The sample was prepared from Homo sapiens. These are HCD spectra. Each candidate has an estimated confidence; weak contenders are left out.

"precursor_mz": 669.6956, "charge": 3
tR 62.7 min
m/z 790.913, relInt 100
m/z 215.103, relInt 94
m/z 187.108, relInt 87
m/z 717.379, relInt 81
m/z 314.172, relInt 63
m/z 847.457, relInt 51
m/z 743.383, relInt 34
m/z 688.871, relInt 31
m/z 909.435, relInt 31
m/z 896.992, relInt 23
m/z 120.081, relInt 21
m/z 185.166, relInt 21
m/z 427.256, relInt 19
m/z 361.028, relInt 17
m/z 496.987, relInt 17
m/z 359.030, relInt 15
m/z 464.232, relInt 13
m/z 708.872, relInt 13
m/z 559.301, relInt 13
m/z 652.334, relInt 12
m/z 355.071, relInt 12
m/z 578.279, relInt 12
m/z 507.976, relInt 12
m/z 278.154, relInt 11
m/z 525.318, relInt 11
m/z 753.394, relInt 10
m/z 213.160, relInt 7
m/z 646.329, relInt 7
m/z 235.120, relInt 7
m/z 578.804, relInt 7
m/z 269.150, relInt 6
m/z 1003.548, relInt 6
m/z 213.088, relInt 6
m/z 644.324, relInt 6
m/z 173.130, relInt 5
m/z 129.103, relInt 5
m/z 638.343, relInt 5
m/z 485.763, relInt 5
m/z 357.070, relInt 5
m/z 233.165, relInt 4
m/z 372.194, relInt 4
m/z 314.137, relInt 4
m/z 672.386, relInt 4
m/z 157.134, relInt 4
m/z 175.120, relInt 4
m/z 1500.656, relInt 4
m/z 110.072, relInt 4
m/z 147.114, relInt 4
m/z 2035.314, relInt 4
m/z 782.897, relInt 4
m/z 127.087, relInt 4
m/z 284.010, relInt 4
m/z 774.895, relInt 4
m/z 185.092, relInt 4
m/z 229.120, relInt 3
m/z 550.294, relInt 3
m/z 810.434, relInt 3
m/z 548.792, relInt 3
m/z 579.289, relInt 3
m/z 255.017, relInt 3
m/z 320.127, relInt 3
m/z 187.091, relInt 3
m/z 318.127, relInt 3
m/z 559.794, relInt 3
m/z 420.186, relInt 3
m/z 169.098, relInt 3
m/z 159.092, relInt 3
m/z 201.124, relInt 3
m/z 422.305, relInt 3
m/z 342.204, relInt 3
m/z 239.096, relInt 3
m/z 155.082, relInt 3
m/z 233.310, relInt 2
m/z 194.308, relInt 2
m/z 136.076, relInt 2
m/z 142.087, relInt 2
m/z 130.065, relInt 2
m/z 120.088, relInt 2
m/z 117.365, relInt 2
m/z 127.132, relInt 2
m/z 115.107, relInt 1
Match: DVVLFGPLTRPPHNWMK - secure
Elemental formula: C94H143N25O22S; Monoisotopic mass: 2006.0560 Da; Matched intensity: 69%; Bond coverage: 10 of 16; Species: Homo sapiens; Measured neutral mass: 2006.065 Da; Stretches of unproven order: D1-V2, P7-R10, P11-H13
Ions assigned:
- H immonium, 110.072
- F immonium, 120.081
- int. GP-CO, 127.087
- y1-H2O, 129.103
- y1, 147.114
- int. GP, 155.082
- W immonium, 159.092
- int. VL-CO, 185.166
- a2, 187.108
- int. VL, 213.160
- b2, 215.103
- int. PH, 235.120
- y2, 278.154
- b3, 314.172
- int. WM, 318.127
- b4, 427.256
- y3, 464.232
- y4, 578.279
- y11(2+), 688.871
- y12-NH3(2+), 708.872
- y12(2+), 717.379
- y13(2+), 790.913
- y14(2+), 847.457
- y15(2+), 896.992
- y7, 909.435